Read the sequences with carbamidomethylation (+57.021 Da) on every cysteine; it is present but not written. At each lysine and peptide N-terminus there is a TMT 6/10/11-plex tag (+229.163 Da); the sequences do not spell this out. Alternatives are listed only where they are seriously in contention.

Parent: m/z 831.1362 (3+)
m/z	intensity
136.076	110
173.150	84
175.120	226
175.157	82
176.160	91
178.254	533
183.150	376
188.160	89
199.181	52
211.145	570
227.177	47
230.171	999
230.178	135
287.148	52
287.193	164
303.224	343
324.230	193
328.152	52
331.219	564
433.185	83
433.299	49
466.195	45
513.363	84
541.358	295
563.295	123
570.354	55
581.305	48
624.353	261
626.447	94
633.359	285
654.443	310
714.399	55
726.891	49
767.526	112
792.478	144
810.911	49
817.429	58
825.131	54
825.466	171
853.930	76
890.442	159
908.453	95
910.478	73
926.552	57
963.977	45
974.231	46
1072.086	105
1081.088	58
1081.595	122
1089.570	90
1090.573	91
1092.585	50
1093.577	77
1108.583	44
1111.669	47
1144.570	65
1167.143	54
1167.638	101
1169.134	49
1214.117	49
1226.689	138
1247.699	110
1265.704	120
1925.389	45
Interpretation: not identified
Neutral mass: 2490.387 Da

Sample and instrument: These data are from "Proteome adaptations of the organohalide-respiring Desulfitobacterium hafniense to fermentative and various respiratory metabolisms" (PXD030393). The sample was taken from Desulfitobacterium hafniense DCB-2. Sample conditions: strain: DCB-2; material: cells; extract: OFF-Gel peptide fraction; fraction: 03. Protein digestion was performed with trypsin. The measurements used Orbitrap Fusion Lumos as the mass spectrometer and HCD for fragmentation.